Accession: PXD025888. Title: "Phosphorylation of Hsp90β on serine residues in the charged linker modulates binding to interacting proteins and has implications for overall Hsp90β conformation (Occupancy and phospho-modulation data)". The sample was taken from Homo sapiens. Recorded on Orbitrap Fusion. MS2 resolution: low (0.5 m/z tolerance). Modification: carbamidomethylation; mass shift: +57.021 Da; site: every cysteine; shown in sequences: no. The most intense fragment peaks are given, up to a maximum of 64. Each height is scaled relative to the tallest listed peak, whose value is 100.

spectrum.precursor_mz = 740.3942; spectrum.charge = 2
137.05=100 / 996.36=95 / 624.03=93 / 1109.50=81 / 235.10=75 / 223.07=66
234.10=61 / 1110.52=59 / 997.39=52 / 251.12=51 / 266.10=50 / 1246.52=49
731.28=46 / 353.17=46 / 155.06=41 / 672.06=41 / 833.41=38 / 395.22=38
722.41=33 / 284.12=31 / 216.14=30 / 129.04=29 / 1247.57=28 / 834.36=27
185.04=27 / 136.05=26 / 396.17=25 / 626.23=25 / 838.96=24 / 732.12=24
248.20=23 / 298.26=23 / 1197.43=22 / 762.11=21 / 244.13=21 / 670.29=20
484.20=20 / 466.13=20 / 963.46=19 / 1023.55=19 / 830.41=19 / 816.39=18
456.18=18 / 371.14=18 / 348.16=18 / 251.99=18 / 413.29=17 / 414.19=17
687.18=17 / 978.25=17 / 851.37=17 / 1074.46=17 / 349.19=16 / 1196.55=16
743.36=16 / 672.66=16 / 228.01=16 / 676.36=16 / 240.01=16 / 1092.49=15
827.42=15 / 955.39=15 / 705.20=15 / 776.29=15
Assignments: [(136.05, "imm Y"), (137.05, "y1-H2O"), (155.06, "y1"), (216.14, "b2-H2O"), (234.10, "b2"), (266.10, "y2-H2O"), (284.12, "y2"), (353.17, "b3-H2O"), (371.14, "b3"), (413.29, "y3"), (456.18, "a4"), (484.20, "b4"), (624.03, "y10^2+"), (670.29, "y6"), (731.28, "prec-H2O^2+"), (833.41, "y7"), (996.36, "y8"), (997.39, "y8 isotope"), (1092.49, "y9-NH3"), (1109.50, "y9"), (1110.52, "y9 isotope"), (1196.55, "b10"), (1246.52, "y10"), (1247.57, "y10 isotope")]
Best candidate: K[Label:13C(6)15N(2)]PHIYYGSLEEK[Label:13C(6)15N(2)]
P(correct): 99%
Also possible: none close
Modifications: a heavy SILAC label on K1 and a heavy SILAC label on K12; Elemental formula: C56[13C]12H102N12[15N]4O20; Calculated monoisotopic mass: 1478.7740 Da; Mass error: -0.1 ppm; Source protein: U4/U6 small nuclear ribonucleoprotein Prp4 (PRPF4, O43172); Protein positions: 27-38; Species: Homo sapiens